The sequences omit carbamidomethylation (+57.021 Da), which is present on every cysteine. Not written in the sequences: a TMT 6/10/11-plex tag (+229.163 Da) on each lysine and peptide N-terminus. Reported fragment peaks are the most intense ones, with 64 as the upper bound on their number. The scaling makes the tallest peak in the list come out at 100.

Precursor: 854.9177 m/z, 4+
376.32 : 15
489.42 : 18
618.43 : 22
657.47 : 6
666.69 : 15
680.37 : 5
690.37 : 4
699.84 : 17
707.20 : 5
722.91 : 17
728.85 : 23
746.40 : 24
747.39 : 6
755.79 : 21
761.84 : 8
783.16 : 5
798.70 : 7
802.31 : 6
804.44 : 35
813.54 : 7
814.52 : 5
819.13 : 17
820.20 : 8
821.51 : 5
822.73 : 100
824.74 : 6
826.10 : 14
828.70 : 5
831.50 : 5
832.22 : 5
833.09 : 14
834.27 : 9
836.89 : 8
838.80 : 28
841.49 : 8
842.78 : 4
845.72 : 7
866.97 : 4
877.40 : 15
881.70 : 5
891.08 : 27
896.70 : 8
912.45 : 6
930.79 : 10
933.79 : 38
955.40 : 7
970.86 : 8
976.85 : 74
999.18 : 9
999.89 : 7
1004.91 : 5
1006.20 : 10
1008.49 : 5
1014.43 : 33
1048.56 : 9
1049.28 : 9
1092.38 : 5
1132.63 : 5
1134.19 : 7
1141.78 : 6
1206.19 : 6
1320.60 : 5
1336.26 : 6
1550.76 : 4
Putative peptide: VM[+15.9949]ETSAQSSGDHQEQHVSVQEMQELK (95%)
Calculated monoisotopic mass: 3415.6390 Da; Species: Homo sapiens
Fragment ions: b24^3+ = 976.85 | b23^3+ = 933.79 | b20^3+ = 804.44 | b25^3+ = 1014.43 | b22^3+ = 891.08 | y4 = 746.40 | b18^3+ = 728.85 | y3 = 618.43 | y2 = 489.42 | b17^3+ = 699.84 | b16^3+ = 666.69 | y5 = 877.40 | y1 = 376.32 | b15^2+ = 930.79 | b16^2+ = 999.18 | b17^2+ = 1049.28 | b19^3+ = 761.84 | b20^2+ = 1206.19 | b13^2+ = 802.31 | b22^2+ = 1336.26 | y4 isotope = 747.39 | b18^2+ = 1092.38 | b14^2+ = 866.97

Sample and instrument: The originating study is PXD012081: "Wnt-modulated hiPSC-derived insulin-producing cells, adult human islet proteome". In terms of species, the sample is from Homo sapiens. Sample details: run type: fraction series; material: hiPSC-derived pancreatic endocrine cells and adult pancreatic islets (mixed in TMT pool); extract: basic pH reversed-phase peptide fraction. Proteins were subjected to digestion with trypsin. MS/MS on Orbitrap Fusion, fragmentation by CID. Low-resolution MS/MS; allow 0.5 m/z on fragment masses.